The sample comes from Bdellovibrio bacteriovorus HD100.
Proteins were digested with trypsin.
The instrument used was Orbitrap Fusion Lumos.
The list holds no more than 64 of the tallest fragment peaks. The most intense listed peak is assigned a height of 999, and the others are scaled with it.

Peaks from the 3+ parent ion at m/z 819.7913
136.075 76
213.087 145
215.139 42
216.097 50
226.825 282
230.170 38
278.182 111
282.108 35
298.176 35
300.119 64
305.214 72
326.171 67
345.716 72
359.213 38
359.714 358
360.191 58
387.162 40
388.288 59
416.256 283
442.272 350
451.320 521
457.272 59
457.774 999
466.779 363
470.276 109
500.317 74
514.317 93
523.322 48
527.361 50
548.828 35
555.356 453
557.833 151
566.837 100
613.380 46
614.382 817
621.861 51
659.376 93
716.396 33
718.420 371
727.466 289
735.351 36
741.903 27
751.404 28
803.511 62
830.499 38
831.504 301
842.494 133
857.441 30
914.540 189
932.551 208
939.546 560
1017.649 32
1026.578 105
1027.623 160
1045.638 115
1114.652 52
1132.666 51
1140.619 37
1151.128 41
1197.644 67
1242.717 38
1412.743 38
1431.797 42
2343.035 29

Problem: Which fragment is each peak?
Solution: 451.320 -> y1 +K[+304.2071], 614.382 -> y2 +Y, 727.466 -> y3 +I, 842.494 -> y4 +D, 939.546 -> y5 +P, 470.276 -> y5 2+, 1026.578 -> y6 +S, 1140.619 -> y7 +N, 1197.644 -> y8 +G, 1412.743 -> y10 +SQ, 442.272 -> b1 +[+304.2071]-H, 555.356 -> b2 +I, 278.182 -> b2 2+, 718.420 -> b3 +Y, 359.714 -> b3 2+, 831.504 -> b4 +L, 416.256 -> b4 2+, 932.551 -> b5 +T, 466.779 -> b5 2+, 1045.638 -> b6 +I, 523.322 -> b6 2+, 1132.666 -> b7 +S, 566.837 -> b7 2+, 659.376 -> b9 2+ +QG, 1431.797 -> b10 +N, 716.396 -> b10 2+, 914.540 -> b5-H2O, 457.774 -> b5-H2O 2+, 1027.623 -> b6-H2O, 514.317 -> b6-H2O 2+, 1114.652 -> b7-H2O, 557.833 -> b7-H2O 2+, 1242.717 -> b8-H2O, 621.861 -> b8-H2O 2+, 751.404 -> b11-NH3 2+, 857.441 -> b13-NH3 2+, 527.361 -> a2, 803.511 -> a4, 213.087 -> internal-PD, 215.139 -> internal-LT, 216.097 -> internal-SQ, 282.108 -> internal-SPD-H2O, 300.119 -> internal-SPD, 326.171 -> internal-PDI, 387.162 -> internal-SQGN, 136.075 -> immonium Y, 305.214 -> intact tag

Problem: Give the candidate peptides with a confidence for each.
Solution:
- [+304.2071]-HIYLTISQGNSPDIYK[+304.2071] - 99%